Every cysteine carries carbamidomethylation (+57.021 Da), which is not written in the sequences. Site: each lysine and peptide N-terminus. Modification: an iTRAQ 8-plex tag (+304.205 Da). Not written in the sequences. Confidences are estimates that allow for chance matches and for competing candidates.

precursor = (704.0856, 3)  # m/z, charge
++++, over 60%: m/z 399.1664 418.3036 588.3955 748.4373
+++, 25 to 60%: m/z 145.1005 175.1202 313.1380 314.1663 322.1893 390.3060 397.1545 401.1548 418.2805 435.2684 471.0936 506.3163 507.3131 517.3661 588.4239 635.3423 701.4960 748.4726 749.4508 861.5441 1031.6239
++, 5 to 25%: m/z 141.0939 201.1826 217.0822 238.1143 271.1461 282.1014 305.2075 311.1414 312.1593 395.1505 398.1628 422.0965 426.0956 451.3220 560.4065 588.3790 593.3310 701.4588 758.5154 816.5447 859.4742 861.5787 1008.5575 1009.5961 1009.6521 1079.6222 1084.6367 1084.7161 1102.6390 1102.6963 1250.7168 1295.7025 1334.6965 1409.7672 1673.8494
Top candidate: LVALGGTDAFLLEALFR, confident
PTMs: only the fixed ones
Monoisotopic mass: 2109.2141 Da
Precursor mass error: +9.9 ppm
Cleavages seen: 14 of 16
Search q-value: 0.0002
Precursor neutral mass: 2109.235 Da
Order not fixed by the main ion series: T7-D8, F10-L11
Fragment annotation: y6+ = 748.4373; b3+ = 588.3955; b1+ = 418.3036; b2+ = 517.3661; y4+ = 506.3163; b4+ = 701.4960; y2+ = 322.1893; y1+ = 175.1202; y5+ = 635.3423; b8+ = 1031.6239; a1+ = 390.3060; y3+ = 435.2684; b9+ = 1102.6390; a3+ = 560.4065; b5+ = 758.5154; y13+ = 1409.7672; int TD = 217.0822; b9-H2O+ = 1084.6367; y9+ = 1079.6222; y11+ = 1295.7025; y12-H2O+ = 1334.6965

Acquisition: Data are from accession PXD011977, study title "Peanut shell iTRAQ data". Organism(s): Arachis hypogaea. Sample conditions: run type: fraction series; material: shell; extract: high-pH reversed-phase peptide fraction; itraq channels: mixed treatment conditions. The digestion used trypsin. Source instrument: TripleTOF 5600.